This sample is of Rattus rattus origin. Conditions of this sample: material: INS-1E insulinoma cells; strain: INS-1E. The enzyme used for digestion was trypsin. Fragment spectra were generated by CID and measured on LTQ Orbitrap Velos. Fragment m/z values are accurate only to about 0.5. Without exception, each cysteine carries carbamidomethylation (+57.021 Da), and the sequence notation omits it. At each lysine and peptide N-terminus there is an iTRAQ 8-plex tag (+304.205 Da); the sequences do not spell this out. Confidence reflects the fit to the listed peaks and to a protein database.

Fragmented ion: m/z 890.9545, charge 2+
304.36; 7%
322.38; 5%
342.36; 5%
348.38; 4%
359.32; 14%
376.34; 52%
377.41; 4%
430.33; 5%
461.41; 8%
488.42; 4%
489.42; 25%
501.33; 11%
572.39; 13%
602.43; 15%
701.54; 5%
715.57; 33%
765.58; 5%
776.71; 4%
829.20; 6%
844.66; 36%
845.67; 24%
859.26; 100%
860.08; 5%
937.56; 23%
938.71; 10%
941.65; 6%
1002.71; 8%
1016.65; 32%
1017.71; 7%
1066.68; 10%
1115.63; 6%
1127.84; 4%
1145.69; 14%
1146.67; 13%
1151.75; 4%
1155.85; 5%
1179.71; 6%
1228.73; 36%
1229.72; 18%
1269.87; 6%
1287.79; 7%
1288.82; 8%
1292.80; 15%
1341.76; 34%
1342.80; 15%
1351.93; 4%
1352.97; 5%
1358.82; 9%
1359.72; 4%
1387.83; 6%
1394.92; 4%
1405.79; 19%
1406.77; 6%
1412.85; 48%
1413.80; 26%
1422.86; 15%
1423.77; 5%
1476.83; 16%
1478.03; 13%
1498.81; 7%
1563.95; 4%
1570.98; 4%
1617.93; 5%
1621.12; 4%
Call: ALM[+15.9949]EGDEITAAPSR, probability 99%
PTMs: oxidation on M3; Theoretical neutral mass: 1779.8980 Da; Explained intensity: 48%; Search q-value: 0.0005; Residues the ladder does not order: G5-D6, P12-R14
Peak labels: 359.32 is y3, 430.33 is y4, 501.33 is y5, 602.43 is y6, 715.57 is y7, 844.66 is y8, 1016.65 is y10, 1145.69 is y11, 1292.80 is y12, 1405.79 is y13, 376.34 is b1, 489.42 is b2, 765.58 is b4, 937.56 is b6, 1066.68 is b7, 1179.71 is b8, 1351.93 is b10, 1422.86 is b11, 342.36 is y3-NH3, 941.65 is y9-H2O, 1387.83 is y13-H2O, 348.38 is a1, 461.41 is a2, 1151.75 is a8, 1394.92 is a11, 377.41 is b1 isotope, 845.67 is y8 isotope, 938.71 is b6 isotope, 1017.71 is y10 isotope, 1406.77 is y13 isotope, 1423.77 is b11 isotope